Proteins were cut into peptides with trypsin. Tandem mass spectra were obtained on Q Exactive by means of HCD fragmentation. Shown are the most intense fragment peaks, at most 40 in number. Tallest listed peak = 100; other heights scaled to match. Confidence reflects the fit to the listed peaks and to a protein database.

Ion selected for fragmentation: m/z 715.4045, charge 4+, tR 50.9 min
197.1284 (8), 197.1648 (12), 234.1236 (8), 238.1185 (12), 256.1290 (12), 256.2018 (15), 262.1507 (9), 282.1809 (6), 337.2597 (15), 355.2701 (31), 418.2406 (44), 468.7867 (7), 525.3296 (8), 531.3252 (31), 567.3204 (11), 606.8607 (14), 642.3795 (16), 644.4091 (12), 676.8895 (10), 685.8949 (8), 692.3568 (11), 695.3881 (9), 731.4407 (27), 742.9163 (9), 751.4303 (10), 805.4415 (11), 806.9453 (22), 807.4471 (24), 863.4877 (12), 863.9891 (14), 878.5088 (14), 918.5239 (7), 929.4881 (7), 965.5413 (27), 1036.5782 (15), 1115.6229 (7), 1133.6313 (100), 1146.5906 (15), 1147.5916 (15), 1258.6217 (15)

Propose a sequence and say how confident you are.
KLIPALYHLYASNQLPASFSILGVSR
ID confidence: secure, 99%

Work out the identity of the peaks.
262.1507 y2
418.2406 y4
531.3252 y5
644.4091 y6
731.4407 y7
878.5088 y8
965.5413 y9
1036.5782 y10
1133.6313 y11
567.3204 y11++
355.2701 b3
468.7867 b8++
525.3296 b9++
606.8607 b10++
642.3795 b11++
685.8949 b12++
742.9163 b13++
806.9453 b14++
863.4877 b15++
1115.6229 y11-H2O
337.2597 b3-H2O
676.8895 b12-H2O++
238.1185 internal PAS-H2O
256.1290 internal PAS
282.1809 internal IPA
695.3881 internal PALYHL
807.4471 b14++ M+1
863.9891 b15++ M+1

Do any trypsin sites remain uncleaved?
The enzyme failed to cut after K1, giving a count of 1.